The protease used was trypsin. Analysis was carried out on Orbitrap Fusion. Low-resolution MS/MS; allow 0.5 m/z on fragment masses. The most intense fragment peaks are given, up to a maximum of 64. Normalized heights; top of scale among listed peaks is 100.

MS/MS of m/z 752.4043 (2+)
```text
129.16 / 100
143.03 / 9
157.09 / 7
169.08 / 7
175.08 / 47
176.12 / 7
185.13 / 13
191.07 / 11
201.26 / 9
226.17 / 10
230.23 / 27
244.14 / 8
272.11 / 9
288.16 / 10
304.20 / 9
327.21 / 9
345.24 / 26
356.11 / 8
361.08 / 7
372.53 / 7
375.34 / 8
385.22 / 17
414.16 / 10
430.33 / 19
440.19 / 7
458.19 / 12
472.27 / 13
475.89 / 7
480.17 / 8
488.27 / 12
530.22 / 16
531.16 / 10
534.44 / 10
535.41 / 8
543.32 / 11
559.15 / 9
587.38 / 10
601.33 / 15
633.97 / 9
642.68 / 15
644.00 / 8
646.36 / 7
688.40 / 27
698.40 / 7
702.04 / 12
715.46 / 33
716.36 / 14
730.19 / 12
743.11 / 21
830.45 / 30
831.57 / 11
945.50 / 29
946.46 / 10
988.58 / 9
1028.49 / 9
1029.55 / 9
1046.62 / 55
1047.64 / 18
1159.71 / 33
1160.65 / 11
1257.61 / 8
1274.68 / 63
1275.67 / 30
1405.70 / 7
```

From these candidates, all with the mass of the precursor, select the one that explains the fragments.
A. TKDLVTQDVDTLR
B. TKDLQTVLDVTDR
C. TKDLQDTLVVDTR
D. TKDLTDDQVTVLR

D: TKDLTDDQVTVLR. The b and y ion matches total 9 for A, 8 for B, 8 for C and 15 for D.

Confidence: confident, 99%
Identified fragments:
175.08,y1
288.16,y2
488.27,y4
587.38,y5
715.46,y6
830.45,y7
945.50,y8
1046.62,y9
1159.71,y10
1274.68,y11
702.04,y12 2+
230.23,b2
345.24,b3
458.19,b4
559.15,b5
157.09,y1-H2O
698.40,y6-NH3
1028.49,y9-H2O
1029.55,y9-NH3
1257.61,y11-NH3
327.21,b3-H2O
440.19,b4-H2O
430.33,a4
646.36,a6
716.36,y6 13C
831.57,y7 13C
946.46,y8 13C
1047.64,y9 13C
1160.65,y10 13C
1275.67,y11 13C